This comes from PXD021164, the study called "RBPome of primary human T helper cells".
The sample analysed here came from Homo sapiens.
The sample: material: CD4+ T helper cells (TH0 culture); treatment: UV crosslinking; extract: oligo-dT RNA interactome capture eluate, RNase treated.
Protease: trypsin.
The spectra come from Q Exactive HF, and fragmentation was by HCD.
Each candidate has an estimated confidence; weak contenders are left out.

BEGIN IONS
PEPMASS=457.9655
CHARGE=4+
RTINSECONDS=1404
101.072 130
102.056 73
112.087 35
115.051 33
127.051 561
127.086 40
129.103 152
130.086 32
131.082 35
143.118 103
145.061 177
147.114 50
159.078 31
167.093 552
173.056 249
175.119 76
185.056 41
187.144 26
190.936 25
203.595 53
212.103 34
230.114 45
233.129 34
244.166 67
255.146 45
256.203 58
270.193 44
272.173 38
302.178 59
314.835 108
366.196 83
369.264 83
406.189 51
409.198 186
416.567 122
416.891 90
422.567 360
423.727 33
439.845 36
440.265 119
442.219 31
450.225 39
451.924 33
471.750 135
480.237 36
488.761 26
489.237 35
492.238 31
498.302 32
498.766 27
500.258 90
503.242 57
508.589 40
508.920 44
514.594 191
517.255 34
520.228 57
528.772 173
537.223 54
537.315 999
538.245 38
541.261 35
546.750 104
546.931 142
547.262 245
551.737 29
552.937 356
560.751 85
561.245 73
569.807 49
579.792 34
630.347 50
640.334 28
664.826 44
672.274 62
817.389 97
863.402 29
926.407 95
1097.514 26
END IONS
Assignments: y1 +R 175.119, y2 +P 272.173, y4 +PA 440.265, y5 +P 537.315, y6++ +H[Carbamidomethyl] 366.196, y8++ +PN 471.750, y8+++ 314.835, y9++ +G 500.258, y10++ +G 528.772, y14++ 664.826, y16+++ +GR 514.594, y17+++ +D 552.937, b2 +GD 173.056, b8 672.274, y2-NH3 255.146, a2 145.061, GGP internal 212.103, R-NH3 immonium 112.087
Leading candidate: GDDGRGGGTGGPNH[Carbamidomethyl]PPAPR
Posterior probability: 90%
PTMs: carbamidomethylation on H14
Chemical formula: C73H113N29O27
Theoretical neutral mass: 1827.8361 Da
Precursor error: -1.7 ppm
Backbone bonds with an ion: 12 of 18
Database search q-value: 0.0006
Source protein: Protein PRRC2A (PRRC2A, P48634)
Location: 1062-1080
Species: Homo sapiens
Stretches of unproven order: G1-D2, G4-R5, P12-N13, P16-A17